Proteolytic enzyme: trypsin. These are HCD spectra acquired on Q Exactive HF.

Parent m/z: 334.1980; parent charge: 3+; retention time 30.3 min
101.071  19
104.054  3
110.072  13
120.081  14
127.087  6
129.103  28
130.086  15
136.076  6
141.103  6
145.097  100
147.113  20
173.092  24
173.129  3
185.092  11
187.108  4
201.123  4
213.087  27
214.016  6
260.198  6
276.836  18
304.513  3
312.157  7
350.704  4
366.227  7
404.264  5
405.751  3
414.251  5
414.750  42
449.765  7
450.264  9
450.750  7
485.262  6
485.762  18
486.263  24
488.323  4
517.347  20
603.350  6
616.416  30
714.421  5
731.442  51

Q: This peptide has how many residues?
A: 9 amino acid residues.

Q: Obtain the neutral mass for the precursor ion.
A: Taking the proton mass 1.00728 off the m/z and then multiplying by 3 gives 999.572 Da.

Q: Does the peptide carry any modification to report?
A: The answer is no.

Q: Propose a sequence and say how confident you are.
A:
#1 TAPDVLRTK | firm

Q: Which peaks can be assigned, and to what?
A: y1-H2O (129.103), y1-NH3 (130.086), a2 (145.097), y1 (147.113), b2 (173.092), int PD-CO (185.092), int PD (213.087), y7^3+ (276.836), int PDV (312.157), y6^2+ (366.227), y3 (404.264), y7-H2O^2+ (405.751), y7^2+ (414.750), y8^2+ (450.264), y4 (517.347), y5 (616.416), y6-NH3 (714.421), y6 (731.442)